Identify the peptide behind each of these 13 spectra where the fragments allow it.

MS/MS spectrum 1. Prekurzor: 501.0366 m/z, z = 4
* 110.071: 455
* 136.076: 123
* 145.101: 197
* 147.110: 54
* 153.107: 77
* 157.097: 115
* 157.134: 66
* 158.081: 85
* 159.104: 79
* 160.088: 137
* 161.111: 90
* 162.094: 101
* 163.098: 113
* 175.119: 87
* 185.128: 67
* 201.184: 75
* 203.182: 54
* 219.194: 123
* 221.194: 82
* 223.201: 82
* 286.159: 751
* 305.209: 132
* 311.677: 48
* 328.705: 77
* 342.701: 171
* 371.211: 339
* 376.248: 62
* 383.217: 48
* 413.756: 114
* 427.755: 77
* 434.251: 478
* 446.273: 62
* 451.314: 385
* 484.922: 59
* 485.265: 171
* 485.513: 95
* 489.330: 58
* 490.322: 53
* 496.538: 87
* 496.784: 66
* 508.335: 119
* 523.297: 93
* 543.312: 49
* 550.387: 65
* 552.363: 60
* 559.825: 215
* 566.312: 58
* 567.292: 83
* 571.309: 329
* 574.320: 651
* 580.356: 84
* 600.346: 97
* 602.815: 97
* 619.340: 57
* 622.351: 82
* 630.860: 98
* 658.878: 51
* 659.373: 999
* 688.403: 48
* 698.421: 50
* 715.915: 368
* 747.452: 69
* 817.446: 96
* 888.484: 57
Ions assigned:
imm. H 110.071
b(2) 2+ 286.159
tag ion 305.209
b(3) 2+ 342.701
b(4) 2+ 371.211
y(7) 3+ 383.217
b(5) 2+ 427.755
b(1) 434.251
y(1) 451.314
p-H2O 4+ 496.538
p-NH3 4+ 496.784
y(11) 3+ 523.297
a(2) 543.312
y(2) 550.387
b(2) 571.309
y(7) 2+ 574.320
y(8)-NH3 2+ 622.351
y(8) 2+ 630.860
y(9) 2+ 659.373
y(10) 2+ 715.915
Assignment: (+304.21)-EHLGLPNRDDVK(+304.21)
Estimated confidence: 99%

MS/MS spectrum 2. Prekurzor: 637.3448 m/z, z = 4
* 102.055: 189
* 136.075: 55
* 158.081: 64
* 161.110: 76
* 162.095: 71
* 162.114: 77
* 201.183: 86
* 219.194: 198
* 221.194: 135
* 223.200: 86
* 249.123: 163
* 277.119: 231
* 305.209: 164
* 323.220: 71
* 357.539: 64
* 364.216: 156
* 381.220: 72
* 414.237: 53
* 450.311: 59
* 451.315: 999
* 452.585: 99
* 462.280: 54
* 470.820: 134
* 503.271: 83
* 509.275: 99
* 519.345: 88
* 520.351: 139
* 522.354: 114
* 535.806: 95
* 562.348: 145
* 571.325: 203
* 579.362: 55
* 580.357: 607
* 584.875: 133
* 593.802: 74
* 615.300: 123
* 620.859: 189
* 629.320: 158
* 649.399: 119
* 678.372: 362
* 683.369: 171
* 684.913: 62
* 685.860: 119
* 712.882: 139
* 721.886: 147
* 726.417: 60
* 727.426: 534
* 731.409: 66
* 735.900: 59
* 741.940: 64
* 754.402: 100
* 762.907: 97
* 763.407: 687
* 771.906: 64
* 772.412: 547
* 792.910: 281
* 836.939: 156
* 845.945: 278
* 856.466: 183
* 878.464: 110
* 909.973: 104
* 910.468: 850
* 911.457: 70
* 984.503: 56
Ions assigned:
imm. E 102.055
internal TF 249.123
internal FE 277.119
tag ion 305.209
y(3) 2+ 364.216
y(1) 451.315
b(4) 2+ 535.806
y(2)-H2O 562.348
b(5) 2+ 571.325
y(2) 580.357
b(6) 2+ 620.859
b(7) 2+ 678.372
b(8)-H2O 2+ 712.882
b(8) 2+ 721.886
y(3) 727.426
b(9)-H2O 2+ 763.407
b(9) 2+ 772.412
b(10)-H2O 2+ 836.939
b(10) 2+ 845.945
y(4) 856.466
b(11) 2+ 910.468
Assignment: (+304.21)-GK(+304.21)EM(+15.99)AVDSTFEFEK(+304.21)
Estimated confidence: 99%

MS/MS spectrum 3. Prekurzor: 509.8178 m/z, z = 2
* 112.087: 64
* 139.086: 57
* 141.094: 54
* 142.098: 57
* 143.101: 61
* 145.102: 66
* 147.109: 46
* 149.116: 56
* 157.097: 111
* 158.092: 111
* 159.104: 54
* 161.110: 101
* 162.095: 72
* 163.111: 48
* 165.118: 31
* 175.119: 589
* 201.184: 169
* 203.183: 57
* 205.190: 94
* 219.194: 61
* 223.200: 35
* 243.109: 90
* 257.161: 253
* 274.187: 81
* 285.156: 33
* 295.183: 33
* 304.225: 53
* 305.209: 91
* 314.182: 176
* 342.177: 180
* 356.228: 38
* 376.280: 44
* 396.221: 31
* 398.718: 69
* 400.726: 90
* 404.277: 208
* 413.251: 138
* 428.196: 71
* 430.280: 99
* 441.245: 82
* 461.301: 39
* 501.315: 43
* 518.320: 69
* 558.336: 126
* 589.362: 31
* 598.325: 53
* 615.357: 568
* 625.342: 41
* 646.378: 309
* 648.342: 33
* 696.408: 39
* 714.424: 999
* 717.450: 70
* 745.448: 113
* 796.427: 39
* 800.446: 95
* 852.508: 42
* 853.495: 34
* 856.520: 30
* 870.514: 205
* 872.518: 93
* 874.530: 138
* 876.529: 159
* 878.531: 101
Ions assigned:
imm. R-NH3 112.087
y(1)-NH3 158.092
y(1) 175.119
internal GGAG 243.109
y(2)-NH3 257.161
y(2) 274.187
internal GAGV 285.156
y(3)-NH3 356.228
a(1) 376.280
b(1) 404.277
y(4)-NH3 413.251
y(4) 430.280
b(2) 461.301
y(5) 501.315
b(3) 518.320
y(6) 558.336
b(4) 589.362
y(7)-NH3 598.325
y(7) 615.357
b(5) 646.378
b(6) 745.448
Assignment: (+304.21)-VGGAGVVR
Estimated confidence: 99%

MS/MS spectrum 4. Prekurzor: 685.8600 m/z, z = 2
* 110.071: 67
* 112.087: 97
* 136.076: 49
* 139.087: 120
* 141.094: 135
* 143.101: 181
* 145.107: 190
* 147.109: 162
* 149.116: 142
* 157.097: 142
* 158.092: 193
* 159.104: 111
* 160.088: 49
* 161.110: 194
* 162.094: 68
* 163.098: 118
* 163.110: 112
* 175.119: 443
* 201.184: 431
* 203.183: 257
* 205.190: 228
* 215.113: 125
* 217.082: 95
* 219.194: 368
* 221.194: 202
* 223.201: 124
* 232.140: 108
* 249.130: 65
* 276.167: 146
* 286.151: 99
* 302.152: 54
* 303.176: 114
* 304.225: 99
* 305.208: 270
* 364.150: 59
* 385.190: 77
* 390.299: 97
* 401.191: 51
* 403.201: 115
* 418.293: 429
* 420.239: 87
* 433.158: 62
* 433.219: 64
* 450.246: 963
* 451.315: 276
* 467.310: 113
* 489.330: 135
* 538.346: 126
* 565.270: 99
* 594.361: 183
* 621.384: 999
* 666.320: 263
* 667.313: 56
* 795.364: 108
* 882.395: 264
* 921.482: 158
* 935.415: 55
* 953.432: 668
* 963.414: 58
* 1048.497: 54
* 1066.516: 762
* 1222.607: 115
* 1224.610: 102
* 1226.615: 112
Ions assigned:
imm. R-NH3 112.087
y(1)-NH3 158.092
y(1) 175.119
y(2)-NH3 215.113
y(2) 232.140
y(3)-NH3 286.151
y(3) 303.176
internal TDF 364.150
a(1) 390.299
b(1) 418.293
internal SETD 433.158
y(4)-NH3 433.219
y(4) 450.246
b(2) 489.330
y(5) 565.270
y(6) 666.320
y(7) 795.364
y(8) 882.395
b(6) 921.482
y(9)-H2O 935.415
y(9) 953.432
Assignment: (+304.21)-IASETDFAGR
Estimated confidence: 99%

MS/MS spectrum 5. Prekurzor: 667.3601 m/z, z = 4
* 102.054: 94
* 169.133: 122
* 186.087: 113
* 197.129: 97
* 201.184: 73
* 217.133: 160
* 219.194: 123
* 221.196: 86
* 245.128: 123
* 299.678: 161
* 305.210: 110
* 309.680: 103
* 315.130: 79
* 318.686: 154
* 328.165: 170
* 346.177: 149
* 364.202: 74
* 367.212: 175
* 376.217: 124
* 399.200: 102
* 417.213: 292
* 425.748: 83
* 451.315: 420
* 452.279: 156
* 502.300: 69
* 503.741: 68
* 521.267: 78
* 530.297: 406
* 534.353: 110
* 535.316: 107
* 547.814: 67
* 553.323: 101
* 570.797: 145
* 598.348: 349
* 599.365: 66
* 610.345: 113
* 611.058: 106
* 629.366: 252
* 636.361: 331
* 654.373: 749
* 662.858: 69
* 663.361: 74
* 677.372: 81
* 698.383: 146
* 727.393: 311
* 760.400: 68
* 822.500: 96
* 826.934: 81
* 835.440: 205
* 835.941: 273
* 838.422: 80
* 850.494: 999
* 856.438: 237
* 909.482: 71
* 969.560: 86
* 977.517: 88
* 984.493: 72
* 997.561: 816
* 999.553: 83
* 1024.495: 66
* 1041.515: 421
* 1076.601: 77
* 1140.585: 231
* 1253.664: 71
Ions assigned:
imm. E 102.054
internal PV-CO 169.133
internal GQ 186.087
internal PV 197.129
internal FP-CO 217.133
internal FP 245.128
y(2) 2+ 299.678
tag ion 305.210
internal GQE 315.130
internal PFT-H2O 328.165
internal PFT 346.177
y(3) 2+ 364.202
internal PFTA 417.213
y(1) 451.315
b(1) 452.279
y(6) 2+ 521.267
internal PFTAI 530.297
y(2)-CH4SO 534.353
b(2)-H2O 535.316
b(2) 553.323
y(7) 2+ 570.797
y(2) 598.348
internal PFTAIV 629.366
b(3)-H2O 636.361
b(3) 654.373
y(9) 2+ 662.858
y(9) 2+ isotope 663.361
y(3) 727.393
a(5) 822.500
y(12)-NH3 2+ 826.934
y(12) 2+ 835.440
y(12) 2+ isotope 835.941
y(4)-H2O 838.422
b(5) 850.494
y(4) 856.438
y(6)-CH4SO 977.517
y(5) 984.493
b(6) 997.561
y(6)-NH3 1024.495
y(6) 1041.515
b(7)-H2O 1076.601
y(7) 1140.585
y(8) 1253.664
Assignment: (+304.21)-FTTPVFPFTAIVGQEEM(+15.99)K(+304.21)
Estimated confidence: 99%

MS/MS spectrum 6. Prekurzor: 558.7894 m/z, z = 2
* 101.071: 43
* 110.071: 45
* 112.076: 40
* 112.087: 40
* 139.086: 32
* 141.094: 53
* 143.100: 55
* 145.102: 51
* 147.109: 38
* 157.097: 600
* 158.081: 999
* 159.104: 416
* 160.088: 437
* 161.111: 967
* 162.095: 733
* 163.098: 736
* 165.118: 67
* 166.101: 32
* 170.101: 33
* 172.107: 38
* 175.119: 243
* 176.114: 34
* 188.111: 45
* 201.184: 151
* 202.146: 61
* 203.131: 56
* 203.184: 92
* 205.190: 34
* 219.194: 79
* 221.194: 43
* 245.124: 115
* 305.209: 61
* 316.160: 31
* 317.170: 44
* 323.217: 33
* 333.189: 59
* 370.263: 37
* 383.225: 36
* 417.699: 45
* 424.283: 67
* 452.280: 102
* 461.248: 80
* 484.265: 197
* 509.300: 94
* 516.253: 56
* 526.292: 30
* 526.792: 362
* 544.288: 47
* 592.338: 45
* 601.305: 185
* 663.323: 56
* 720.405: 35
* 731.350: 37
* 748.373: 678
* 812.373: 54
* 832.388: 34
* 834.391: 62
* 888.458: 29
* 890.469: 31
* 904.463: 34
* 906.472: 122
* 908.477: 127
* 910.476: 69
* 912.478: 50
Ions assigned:
imm. Q 101.071
imm. R-NH3 112.087
y(1) 175.119
y(2)-NH3 245.124
y(3)-NH3 316.160
y(3) 333.189
a(1) 424.283
b(1) 452.280
y(4) 461.248
b(2) 509.300
p-CH4SO 2+ 526.792
y(5)-CH4SO 544.288
b(3)-CH4SO 592.338
y(6)-CH4SO 601.305
Assignment: (+304.21)-FGM(+15.99)QASR
Estimated confidence: 90%

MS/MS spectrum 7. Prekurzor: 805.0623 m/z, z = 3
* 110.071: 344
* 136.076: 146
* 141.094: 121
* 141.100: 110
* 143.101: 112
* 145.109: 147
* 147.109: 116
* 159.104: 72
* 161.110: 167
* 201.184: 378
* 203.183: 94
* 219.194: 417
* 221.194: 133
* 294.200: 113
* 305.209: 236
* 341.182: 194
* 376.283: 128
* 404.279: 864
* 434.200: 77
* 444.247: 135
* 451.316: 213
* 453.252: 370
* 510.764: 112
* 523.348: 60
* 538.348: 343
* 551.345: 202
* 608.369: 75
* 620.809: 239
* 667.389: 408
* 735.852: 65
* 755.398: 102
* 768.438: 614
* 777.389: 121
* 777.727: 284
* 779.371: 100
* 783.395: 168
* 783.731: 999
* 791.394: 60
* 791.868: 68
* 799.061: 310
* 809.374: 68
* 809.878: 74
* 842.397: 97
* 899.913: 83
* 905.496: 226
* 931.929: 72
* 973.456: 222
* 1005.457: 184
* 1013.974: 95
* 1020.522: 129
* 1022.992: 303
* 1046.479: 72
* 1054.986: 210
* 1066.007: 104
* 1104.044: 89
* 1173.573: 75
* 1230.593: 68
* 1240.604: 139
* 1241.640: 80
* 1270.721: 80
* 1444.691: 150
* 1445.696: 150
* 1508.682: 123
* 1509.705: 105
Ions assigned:
imm. H 110.071
imm. Y 136.076
tag ion 305.209
a(1) 376.283
b(1) 404.279
y(5)-H2O 2+ 444.247
y(1) 451.316
y(5) 2+ 453.252
y(6) 2+ 510.764
a(2) 523.348
y(2) 538.348
b(2) 551.345
b(3) 608.369
y(8) 2+ 620.809
y(3) 667.389
y(10) 2+ 735.852
b(4) 755.398
y(4) 768.438
y(11) 2+ 779.371
p-CH4SO 3+ 783.731
p-H2O 3+ 799.061
y(5) 905.496
y(15)-CH4SO 2+ 973.456
y(15) 2+ 1005.457
y(6) 1020.522
b(8) 1173.573
b(9) 1230.593
y(8) 1240.604
b(11)-CH4SO 1444.691
b(11)-CH4SO isotope 1445.696
b(11) 1508.682
Assignment: (+304.21)-VFGM(+15.99)TSTEGYDHTESK(+304.21)
Estimated confidence: 99%

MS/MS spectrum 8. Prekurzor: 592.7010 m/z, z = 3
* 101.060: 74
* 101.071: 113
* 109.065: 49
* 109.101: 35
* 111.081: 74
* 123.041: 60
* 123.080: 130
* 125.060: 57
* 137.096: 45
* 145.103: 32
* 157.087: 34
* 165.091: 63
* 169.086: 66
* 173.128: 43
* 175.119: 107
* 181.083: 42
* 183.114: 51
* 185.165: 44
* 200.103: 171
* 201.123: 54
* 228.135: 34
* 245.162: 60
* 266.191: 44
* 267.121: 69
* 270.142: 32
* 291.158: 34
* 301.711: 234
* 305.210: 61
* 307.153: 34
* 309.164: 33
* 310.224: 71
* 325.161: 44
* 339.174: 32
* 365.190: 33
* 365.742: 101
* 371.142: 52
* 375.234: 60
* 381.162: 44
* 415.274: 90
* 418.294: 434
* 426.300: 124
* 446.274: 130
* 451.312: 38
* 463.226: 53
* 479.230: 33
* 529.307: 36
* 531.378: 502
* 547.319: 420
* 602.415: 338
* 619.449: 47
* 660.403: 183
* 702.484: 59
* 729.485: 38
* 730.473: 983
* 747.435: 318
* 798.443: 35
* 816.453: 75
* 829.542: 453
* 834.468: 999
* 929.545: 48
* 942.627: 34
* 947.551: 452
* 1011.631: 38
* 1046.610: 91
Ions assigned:
imm. Q 101.071
internal IS-CO 173.128
y(1) 175.119
internal IS-H2O 183.114
internal AQ 200.103
internal IS 201.123
internal QV 228.135
tag ion 305.210
y(3) 375.234
b(1) 418.294
y(4) 446.274
y(5)-H2O 529.307
b(2) 531.378
y(5) 547.319
b(3) 602.415
y(6) 660.403
a(4) 702.484
b(4) 730.473
y(7) 747.435
y(8)-H2O 816.453
b(5) 829.542
y(8) 834.468
y(9)-H2O 929.545
b(6) 942.627
y(9) 947.551
y(10) 1046.610
Assignment: (+304.21)-LIAQVISSLTASLR
Estimated confidence: 99%

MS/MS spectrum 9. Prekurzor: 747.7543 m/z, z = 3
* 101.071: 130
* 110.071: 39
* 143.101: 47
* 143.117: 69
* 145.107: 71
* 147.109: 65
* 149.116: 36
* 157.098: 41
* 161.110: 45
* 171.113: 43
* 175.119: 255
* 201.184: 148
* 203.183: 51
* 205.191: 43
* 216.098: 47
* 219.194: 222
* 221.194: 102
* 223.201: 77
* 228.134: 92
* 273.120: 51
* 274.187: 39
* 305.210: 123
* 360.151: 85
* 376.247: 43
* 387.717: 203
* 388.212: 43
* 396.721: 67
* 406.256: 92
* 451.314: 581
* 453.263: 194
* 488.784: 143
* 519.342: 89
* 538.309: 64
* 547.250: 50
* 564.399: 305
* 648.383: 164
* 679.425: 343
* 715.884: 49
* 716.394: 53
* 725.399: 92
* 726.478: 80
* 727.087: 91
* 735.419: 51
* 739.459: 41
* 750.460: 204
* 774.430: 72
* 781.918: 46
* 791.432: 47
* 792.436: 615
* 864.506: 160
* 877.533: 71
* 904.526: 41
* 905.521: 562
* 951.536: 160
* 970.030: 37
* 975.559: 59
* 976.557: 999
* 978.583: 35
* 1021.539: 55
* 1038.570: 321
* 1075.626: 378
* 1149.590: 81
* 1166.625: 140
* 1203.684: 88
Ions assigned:
imm. Q 101.071
internal GL-CO 143.117
internal GL 171.113
internal QS 216.098
internal VQ 228.134
internal SNA 273.120
y(2)-NH3 2+ 274.187
tag ion 305.210
internal SSNA 360.151
b(1) 406.256
y(1) 451.314
b(2) 519.342
y(2) 564.399
b(3) 648.383
y(3) 679.425
b(4) 735.419
y(4) 750.460
b(5)-H2O 774.430
b(5) 792.436
y(5) 864.506
b(6) 905.521
y(6) 951.536
b(7) 976.557
y(7)-NH3 1021.539
y(7) 1038.570
b(8) 1075.626
y(8)-NH3 1149.590
y(8) 1166.625
b(9) 1203.684
Assignment: (+304.21)-TLESGLAVQSSNADLK(+304.21)
Estimated confidence: 99%

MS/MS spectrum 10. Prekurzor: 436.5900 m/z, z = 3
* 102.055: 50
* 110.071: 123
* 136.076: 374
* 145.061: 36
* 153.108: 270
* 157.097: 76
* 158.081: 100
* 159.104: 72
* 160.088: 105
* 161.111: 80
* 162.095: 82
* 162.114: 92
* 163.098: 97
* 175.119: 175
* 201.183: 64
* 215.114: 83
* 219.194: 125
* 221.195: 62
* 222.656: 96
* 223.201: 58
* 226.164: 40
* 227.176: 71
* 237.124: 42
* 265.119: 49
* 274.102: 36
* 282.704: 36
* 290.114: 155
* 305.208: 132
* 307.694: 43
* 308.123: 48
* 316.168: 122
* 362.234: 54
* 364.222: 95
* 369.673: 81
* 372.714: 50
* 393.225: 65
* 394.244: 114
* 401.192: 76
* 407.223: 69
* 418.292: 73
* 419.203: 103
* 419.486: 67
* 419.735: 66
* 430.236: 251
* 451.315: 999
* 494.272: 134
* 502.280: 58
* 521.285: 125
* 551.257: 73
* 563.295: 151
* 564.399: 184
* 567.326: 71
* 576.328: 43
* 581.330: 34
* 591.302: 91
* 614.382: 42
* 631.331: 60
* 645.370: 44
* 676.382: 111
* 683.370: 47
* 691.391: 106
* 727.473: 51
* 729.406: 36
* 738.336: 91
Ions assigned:
imm. E 102.055
y(1) 175.119
y(3) 2+ 222.656
y(6) 2+ 394.244
b(2) 521.285
b(7) 2+ 567.326
Assignment: (+304.21)-SEITELRR
Estimated confidence: 75%

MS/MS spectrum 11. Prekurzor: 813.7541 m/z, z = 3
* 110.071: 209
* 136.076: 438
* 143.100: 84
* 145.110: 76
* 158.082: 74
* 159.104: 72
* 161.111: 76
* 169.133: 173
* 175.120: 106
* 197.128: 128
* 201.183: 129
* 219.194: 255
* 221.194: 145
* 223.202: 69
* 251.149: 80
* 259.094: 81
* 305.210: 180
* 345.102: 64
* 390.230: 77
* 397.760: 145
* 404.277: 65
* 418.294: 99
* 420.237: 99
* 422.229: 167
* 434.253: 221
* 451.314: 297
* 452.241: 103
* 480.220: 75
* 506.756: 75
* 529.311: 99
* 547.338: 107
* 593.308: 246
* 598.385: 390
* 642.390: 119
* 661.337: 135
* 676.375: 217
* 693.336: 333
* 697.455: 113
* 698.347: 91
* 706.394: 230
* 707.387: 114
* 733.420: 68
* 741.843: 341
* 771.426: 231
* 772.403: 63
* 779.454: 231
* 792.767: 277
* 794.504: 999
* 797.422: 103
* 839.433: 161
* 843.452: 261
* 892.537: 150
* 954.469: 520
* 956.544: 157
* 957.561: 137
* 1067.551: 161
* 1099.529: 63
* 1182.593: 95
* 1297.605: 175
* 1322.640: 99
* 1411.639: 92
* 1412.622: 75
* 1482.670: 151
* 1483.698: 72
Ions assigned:
imm. Y 136.076
internal PV-CO 169.133
internal PV 197.128
tag ion 305.210
internal DDN 345.102
y(4) 2+ 397.760
b(1) 434.253
y(1) 451.314
b(2) 547.338
y(2) 598.385
b(3) 676.375
y(3) 697.455
y(4) 794.504
b(4) 839.433
b(5) 954.469
y(5) 957.561
b(6) 1067.551
b(7) 1182.593
b(8) 1297.605
b(9) 1411.639
b(10) 1482.670
Assignment: (+304.21)-ELEYDIDDNAYPVFK(+304.21)
Estimated confidence: 99%

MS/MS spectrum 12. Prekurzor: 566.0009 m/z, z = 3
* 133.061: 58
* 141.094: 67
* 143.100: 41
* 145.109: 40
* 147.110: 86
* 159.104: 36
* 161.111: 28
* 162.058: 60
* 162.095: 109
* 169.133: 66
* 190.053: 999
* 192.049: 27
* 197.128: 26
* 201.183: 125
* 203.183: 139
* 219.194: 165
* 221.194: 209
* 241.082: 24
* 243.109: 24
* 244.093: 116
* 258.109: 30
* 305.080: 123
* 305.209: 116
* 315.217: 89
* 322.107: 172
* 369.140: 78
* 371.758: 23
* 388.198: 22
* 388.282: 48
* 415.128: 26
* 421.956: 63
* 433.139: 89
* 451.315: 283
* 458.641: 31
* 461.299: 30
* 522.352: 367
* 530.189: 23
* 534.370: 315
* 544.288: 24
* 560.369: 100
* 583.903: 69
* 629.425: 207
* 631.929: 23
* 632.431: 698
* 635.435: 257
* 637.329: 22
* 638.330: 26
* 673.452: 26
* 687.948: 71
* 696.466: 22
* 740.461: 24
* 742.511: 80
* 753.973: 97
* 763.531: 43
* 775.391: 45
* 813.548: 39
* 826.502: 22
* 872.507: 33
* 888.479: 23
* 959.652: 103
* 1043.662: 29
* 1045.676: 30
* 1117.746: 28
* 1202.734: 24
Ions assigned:
a(1) 162.058
internal PV-CO 169.133
b(1) 190.053
internal PV 197.128
b(2)-CH4SO 241.082
internal DQ 244.093
b(2) 305.080
tag ion 305.209
b(3)-CH4SO 369.140
b(3)-H2O 415.128
y(6) 3+ 421.956
b(3) 433.139
y(1) 451.315
y(2) 522.352
b(4) 530.189
y(4) 2+ 534.370
y(5) 2+ 583.903
internal PVK(+304.21) 629.425
y(6) 2+ 632.431
y(3) 635.435
y(7)-NH3 2+ 687.948
y(7) 2+ 696.466
internal PVK(+304.21)L 742.511
y(8) 2+ 753.973
internal PVK(+304.21)LA 813.548
Assignment: (+42.01)-M(+15.99)DQPVK(+304.21)LAK(+304.21)
Estimated confidence: 99%

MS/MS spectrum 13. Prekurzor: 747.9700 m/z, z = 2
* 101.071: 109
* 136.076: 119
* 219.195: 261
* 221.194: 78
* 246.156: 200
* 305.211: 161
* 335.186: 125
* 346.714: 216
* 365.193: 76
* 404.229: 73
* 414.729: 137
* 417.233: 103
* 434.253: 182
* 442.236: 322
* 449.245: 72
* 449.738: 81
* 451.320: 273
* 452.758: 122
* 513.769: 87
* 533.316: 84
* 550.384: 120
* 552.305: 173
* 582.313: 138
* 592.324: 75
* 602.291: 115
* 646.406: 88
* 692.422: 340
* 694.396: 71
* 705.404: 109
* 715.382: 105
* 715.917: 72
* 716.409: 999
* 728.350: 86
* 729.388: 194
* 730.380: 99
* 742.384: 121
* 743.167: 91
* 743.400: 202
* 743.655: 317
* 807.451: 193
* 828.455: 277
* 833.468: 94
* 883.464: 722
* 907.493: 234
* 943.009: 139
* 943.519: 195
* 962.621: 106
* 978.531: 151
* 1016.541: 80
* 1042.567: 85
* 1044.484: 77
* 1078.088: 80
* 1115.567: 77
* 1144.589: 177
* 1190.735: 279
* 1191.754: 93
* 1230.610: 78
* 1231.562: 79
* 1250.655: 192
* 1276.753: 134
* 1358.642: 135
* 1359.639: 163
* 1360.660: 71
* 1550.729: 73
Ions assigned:
tag ion 305.211
b(1) 434.253
y(1) 451.320
b(2) 533.316
y(2) 550.384
b(3) 646.406
y(6) 962.621
Assignment: (+304.21)-EVIEGIVK(+304.21)
Estimated confidence: 90%

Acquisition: Sampled organism(s): Phaeodactylum tricornutum. Protein digestion was performed with trypsin. The measurements were made on LTQ Orbitrap Velos.